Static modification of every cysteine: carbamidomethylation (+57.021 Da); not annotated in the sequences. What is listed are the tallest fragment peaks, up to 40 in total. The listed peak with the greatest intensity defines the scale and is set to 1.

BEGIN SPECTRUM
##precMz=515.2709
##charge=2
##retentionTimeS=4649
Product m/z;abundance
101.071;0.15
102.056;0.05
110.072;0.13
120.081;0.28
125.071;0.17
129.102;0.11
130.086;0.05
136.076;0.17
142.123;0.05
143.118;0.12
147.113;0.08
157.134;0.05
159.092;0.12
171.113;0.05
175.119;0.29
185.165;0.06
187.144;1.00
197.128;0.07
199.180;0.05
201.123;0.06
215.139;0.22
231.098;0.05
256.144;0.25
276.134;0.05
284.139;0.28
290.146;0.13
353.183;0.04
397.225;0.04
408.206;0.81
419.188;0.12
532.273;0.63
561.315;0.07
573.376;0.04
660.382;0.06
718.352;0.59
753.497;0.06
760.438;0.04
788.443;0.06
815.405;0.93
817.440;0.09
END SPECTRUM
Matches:
* TIPWLEDR [70%]
* TIPWLEN(deam)R [20%]
Another sequence also explains some of the peaks.
Matched peaks under the best match:
175.119 y1
290.146 y2
419.188 y3
532.273 y4
718.352 y5
815.405 y6
408.206 y6 2+
215.139 b2
197.128 b2-H2O
187.144 a2
256.144 internal PW-CO
284.139 internal PW
397.225 internal IPW
102.056 imm(E)
159.092 imm(W)

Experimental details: The biological material was derived from Homo sapiens. Sample details: material: saliva; clinical group: healthy; fraction: 6. The proteins underwent trypsin digestion. Fragmentation | HCD.